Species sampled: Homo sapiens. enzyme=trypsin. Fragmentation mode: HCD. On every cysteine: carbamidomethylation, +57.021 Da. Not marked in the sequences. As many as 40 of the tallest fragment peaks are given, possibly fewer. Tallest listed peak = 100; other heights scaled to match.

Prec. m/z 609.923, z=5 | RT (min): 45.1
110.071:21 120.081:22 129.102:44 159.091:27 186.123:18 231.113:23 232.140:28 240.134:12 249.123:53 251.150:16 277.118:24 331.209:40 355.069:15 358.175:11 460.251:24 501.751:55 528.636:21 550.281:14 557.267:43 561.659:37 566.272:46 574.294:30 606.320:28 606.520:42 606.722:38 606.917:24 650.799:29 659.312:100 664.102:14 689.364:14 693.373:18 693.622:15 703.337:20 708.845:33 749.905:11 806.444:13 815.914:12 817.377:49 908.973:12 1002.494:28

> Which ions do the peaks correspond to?
immonium H = 110.07; immonium F = 120.08; immonium W = 159.09; GK internal = 186.12; y2 = 232.14; a2 = 249.12; LH internal = 251.15; b2 = 277.12; y3 = 331.21; b3-H2O = 358.18; y4 = 460.25; y9++ = 501.75; b9-H2O++ = 550.28; y5-NH3 = 557.27; y10++ = 566.27; y5 = 574.29; precursor-H2O^5 = 606.32; precursor-NH3^5 = 606.52; precursor-NH3^5 M+1 = 606.72; precursor-NH3^5 M+2 = 606.92; y11-NH3++ = 650.80; y11++ = 659.31; y18+++ = 689.36; y6 = 703.34; y12++ = 708.85; b13-H2O++ = 749.91; b14-H2O++ = 806.44; y14++ = 815.91; y7 = 817.38; y9 = 1002.49

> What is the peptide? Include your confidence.
* EFVEKSFLHIGKTIVWEGKNENEVGR 99%

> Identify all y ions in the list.
y2, y3, y4, y5, y6, y7, y9, y10, y11, y12, y14 and y18.

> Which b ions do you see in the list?
b2.